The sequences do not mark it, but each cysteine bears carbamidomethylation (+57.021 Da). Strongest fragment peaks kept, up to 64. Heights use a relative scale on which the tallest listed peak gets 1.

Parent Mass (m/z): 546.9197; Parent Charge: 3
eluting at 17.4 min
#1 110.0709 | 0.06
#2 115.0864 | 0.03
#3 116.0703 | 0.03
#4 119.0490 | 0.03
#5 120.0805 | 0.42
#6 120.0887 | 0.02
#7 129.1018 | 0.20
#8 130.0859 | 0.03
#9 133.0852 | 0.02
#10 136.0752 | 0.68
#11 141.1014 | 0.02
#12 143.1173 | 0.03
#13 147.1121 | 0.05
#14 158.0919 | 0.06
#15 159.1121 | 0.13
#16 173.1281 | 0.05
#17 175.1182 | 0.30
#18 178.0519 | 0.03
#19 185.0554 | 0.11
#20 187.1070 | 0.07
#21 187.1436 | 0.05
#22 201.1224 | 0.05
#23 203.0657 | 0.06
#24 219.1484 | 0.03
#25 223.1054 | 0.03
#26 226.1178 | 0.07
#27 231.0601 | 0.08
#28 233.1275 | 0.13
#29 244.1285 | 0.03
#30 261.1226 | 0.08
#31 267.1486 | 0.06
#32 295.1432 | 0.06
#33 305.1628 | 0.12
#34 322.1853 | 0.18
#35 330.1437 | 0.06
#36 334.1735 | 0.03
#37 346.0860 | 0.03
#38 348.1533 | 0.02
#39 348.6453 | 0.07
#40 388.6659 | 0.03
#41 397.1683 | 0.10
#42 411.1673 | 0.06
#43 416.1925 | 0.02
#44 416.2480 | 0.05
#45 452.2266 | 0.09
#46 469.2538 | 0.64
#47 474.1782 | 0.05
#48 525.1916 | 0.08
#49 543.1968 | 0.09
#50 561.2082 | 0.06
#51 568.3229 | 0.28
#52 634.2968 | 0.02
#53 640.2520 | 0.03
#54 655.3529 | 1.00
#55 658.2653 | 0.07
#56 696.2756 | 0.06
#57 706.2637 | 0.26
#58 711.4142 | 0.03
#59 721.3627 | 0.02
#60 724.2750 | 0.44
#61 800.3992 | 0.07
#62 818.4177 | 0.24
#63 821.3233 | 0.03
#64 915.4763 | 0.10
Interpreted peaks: 120.0805 -> imm F | 136.0752 -> imm Y | 158.0919 -> y1-NH3 | 159.1121 -> internal SV-CO | 175.1182 -> y1 | 187.1070 -> internal SV | 203.0657 -> a2 | 231.0601 -> b2 | 233.1275 -> internal YP-CO | 244.1285 -> internal DK | 261.1226 -> internal YP | 267.1486 -> internal FF-CO | 295.1432 -> internal FF | 305.1628 -> y2-NH3 | 322.1853 -> y2 | 330.1437 -> internal SYP-H2O | 334.1735 -> internal SVF | 346.0860 -> b3 | 348.1533 -> internal SYP | 411.1673 -> b7^2+ | 452.2266 -> y3-NH3 | 469.2538 -> y3 | 474.1782 -> b4 | 543.1968 -> b5-H2O | 561.2082 -> b5 | 568.3229 -> y4 | 655.3529 -> y5 | 696.2756 -> a6 | 706.2637 -> b6-H2O | 724.2750 -> b6 | 800.3992 -> y6-H2O | 818.4177 -> y6 | 821.3233 -> b7 | 915.4763 -> y7
Putative peptide: DDDKSYPYSVFFR
ID confidence: very high, 99%
Chemical formula: C76H103N17O24
Precursor error: +0.7 ppm
Protein: V-type proton ATPase subunit H (vatH, Q8MML6)
Residues: 114-126
Organism: Dictyostelium discoideum
Stretches of unproven order: none

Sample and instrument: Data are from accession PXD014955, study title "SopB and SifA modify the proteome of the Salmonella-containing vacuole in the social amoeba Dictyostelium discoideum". The study's record names Dictyostelium discoideum and Salmonella enterica subsp. enterica serovar Typhimurium str. 14028S. Vacuole-enriched fractions run on NuPAGE 4-12% gel, each lane cut into 10 slices, reduced, alkylated, in-gel trypsin digestion, C18 desalting; nano-LC (EASY-nLC 1000, 15 cm C18, 30 min gradient) on Q Exactive Plus, DDA top-10 HCD. The digestion used trypsin. Note that fragmentation was by HCD.